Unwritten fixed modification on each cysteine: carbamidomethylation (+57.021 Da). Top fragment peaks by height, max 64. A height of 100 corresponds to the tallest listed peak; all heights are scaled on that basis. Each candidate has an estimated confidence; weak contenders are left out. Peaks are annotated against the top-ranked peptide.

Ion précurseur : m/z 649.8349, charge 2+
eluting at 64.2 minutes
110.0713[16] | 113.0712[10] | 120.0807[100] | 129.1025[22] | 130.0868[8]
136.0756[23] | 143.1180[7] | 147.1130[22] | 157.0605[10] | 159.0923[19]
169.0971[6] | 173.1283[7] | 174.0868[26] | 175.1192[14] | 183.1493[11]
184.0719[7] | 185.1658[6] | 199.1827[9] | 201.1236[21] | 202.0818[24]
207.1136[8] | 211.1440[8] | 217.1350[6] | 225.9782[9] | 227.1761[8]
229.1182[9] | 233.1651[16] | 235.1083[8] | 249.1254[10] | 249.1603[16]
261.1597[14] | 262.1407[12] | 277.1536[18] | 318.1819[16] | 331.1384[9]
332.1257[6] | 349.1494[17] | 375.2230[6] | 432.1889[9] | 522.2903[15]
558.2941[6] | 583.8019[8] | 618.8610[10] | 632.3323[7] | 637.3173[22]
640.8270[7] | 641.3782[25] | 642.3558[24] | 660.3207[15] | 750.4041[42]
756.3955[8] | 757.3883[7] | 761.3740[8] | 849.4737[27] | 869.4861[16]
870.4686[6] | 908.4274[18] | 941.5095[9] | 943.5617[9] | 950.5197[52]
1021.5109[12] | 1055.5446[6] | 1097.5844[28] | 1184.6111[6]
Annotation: 147.1130 y(1) +K | 262.1407 y(2) +D | 375.2230 y(3) +I | 522.2903 y(4) +F | 637.3173 y(5) +D | 750.4041 y(6) +I | 849.4737 y(7) +V | 950.5197 y(8) +T | 1097.5844 y(9) +F | 1184.6111 y(10) +S | 202.0818 b(2) +NS | 349.1494 b(3) +F | 129.1025 y(1)-H2O | 130.0868 y(1)-NH3 | 583.8019 y(10)-H2O++ | 184.0719 b(2)-H2O | 331.1384 b(3)-H2O | 332.1257 b(3)-NH3 | 432.1889 b(4)-H2O | 174.0868 a(2) | 640.8270 p-H2O++ | 173.1283 TV-CO internal | 201.1236 TV internal | 207.1136 SF-CO internal | 229.1182 ID internal | 233.1651 FI-CO internal | 235.1083 SF internal | 261.1597 FI internal | 120.0807 immonium F
Candidate: NSFTVIDFIDK, firm
Modifications: none
Calculated monoisotopic mass: 1297.6554 Da
Matched intensity: 58%
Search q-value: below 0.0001
Measured neutral mass: 1297.655 Da
Order not fixed by the main ion series: none

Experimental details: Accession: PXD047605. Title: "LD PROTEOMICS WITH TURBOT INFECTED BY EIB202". The sample derives from Scophthalmus maximus. Sample conditions: material: liver lipid droplets; time: 48 hours post-injection; treatment: PBS injection (control). Digestion was done with trypsin. Instrument = Q Exactive HF; fragmentation = HCD.